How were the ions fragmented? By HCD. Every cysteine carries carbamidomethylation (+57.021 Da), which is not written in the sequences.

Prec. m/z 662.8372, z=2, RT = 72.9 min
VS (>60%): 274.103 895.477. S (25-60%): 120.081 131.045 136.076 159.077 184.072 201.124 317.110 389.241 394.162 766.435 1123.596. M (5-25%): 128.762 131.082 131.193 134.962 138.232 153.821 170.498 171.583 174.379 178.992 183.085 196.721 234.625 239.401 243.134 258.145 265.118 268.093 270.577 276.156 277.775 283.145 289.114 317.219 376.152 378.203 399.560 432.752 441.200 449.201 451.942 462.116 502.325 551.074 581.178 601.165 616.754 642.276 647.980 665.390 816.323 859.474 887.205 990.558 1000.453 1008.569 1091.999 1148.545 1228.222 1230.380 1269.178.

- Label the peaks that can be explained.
  y2 at 276.156 | y3 at 389.241 | y4 at 502.325 | y5 at 665.390 | y6 at 766.435 | y7 at 895.477 | y8 at 1008.569 | y9 at 1123.596 | b1 at 131.045 | b3 at 317.110 | y2-H2O at 258.145 | y8-H2O at 990.558 | b2-H2O at 184.072 | b6-H2O at 642.276 | a3 at 289.114 | int ETY-H2O at 376.152 | int TYL at 378.203 | int ETY at 394.162 | immonium Y at 136.076

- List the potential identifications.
  [Carbamyl]-SADIETYLLEK, 99%

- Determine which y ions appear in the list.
  y2, y3, y4, y5, y6, y7, y8 and y9.

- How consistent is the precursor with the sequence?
  From the calculated m/z, 662.8352, an error of +3.0 ppm follows.

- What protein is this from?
  Myosin-2 (MYH2, Q9UKX2), residues 263 to 273; number of other genes with the same peptide: 7.